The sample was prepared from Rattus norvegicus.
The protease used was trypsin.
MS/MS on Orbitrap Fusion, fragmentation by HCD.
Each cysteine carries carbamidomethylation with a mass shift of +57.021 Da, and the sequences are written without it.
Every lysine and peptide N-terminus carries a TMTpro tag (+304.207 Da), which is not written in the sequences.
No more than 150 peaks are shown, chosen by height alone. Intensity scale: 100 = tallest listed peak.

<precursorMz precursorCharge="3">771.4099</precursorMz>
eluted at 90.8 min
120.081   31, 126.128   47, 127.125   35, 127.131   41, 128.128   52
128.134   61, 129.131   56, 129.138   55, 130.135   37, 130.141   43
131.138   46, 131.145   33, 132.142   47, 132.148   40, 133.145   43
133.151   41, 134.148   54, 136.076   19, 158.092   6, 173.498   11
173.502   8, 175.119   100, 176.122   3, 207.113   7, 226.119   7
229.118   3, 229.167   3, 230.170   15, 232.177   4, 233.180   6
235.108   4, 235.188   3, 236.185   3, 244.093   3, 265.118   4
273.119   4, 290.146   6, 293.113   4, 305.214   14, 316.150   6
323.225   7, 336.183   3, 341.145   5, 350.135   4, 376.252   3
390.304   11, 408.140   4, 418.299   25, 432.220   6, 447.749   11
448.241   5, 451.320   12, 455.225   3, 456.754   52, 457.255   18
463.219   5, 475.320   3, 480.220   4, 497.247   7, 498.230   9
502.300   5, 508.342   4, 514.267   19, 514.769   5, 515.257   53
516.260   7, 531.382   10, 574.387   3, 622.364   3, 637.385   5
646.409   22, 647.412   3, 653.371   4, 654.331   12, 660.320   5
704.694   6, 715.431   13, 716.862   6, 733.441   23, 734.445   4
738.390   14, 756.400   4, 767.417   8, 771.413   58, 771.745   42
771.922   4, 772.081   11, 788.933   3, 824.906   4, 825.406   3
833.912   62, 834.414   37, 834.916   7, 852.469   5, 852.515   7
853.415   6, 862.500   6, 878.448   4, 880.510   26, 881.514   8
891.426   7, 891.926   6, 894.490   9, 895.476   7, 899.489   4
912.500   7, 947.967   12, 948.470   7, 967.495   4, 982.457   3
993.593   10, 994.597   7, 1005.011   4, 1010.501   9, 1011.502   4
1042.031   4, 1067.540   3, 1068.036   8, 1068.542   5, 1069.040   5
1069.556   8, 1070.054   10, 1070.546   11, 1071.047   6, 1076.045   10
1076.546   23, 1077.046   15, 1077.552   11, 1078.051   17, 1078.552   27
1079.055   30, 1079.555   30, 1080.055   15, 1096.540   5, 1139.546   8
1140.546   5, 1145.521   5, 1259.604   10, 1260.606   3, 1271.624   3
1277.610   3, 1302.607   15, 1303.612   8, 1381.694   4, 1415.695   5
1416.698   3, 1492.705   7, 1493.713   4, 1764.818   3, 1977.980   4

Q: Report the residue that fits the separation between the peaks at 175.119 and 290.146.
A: A difference of 115.027 is observed; it matches aspartate (D), residue mass 115.027.

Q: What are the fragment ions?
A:
175.119: y1
290.146: y2
515.257: y4
336.183: y5++
912.500: y7
456.754: y7++
514.267: y8++
660.320: y10++
716.862: y11++
833.912: y13++
891.426: y14++
947.967: y15++
418.299: b1
531.382: b2
646.409: b3
733.441: b4
880.510: b5
993.593: b6
899.489: b12++
1069.556: b15++
158.092: y1-NH3
273.119: y2-NH3
497.247: y4-H2O
498.230: y4-NH3
654.331: y5-NH3
767.417: y6-NH3
894.490: y7-H2O
895.476: y7-NH3
447.749: y7-H2O++
448.241: y7-NH3++
1010.501: y8-NH3
1139.546: y9-NH3
1302.607: y10-NH3
1415.695: y11-NH3
824.906: y13-H2O++
1764.818: y14-NH3
715.431: b4-H2O
862.500: b5-H2O
390.304: a1
852.515: a5
771.413: precursor+++
207.113: int(SF-CO)
226.119: int(PQ)
229.118: int(LD)
235.108: int(SF)
244.093: int(DQ)
265.118: int(YE-CO)
293.113: int(YE)
316.150: int(LDS)
341.145: int(PQD)
350.135: int(DSF)
408.140: int(YED)
463.219: int(LDSF)
120.081: immonium F
136.076: immonium Y
305.214: whole tag
126.128: tag reporter
127.125: tag reporter
127.131: tag reporter
128.128: tag reporter
128.134: tag reporter
129.131: tag reporter
129.138: tag reporter
130.135: tag reporter
130.141: tag reporter
131.138: tag reporter
131.145: tag reporter
132.142: tag reporter
132.148: tag reporter
133.145: tag reporter
133.151: tag reporter
134.148: tag reporter
176.122: y1 iso1
457.255: y7++ iso1
514.769: y8++ iso1
516.260: y4 iso1
647.412: b3 iso1
734.445: b4 iso1
771.745: precursor+++ iso1
772.081: precursor+++ iso2
825.406: y13-H2O++ iso1
834.414: y13++ iso1
834.916: y13++ iso2
881.514: b5 iso1
891.926: y14++ iso1
948.470: y15++ iso1
994.597: b6 iso1
1011.502: y8-NH3 iso1
1070.054: b15++ iso1
1070.546: b15++ iso2
1071.047: b15++ iso3
1140.546: y9-NH3 iso1
1303.612: y10-NH3 iso1
1416.698: y11-NH3 iso1

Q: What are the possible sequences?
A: LLDSFIYEDQIRPQDR [0.99]

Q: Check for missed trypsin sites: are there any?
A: No.

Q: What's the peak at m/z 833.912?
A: That peak, m/z 833.912, is y13++: the last 13 residues (SFIYEDQIRPQDR), charge 2+.

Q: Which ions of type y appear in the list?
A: y1, y2, y4, y5, y7, y8, y10, y11, y13, y14 and y15.

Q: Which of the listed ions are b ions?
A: b1, b2, b3, b4, b5, b6, b12 and b15.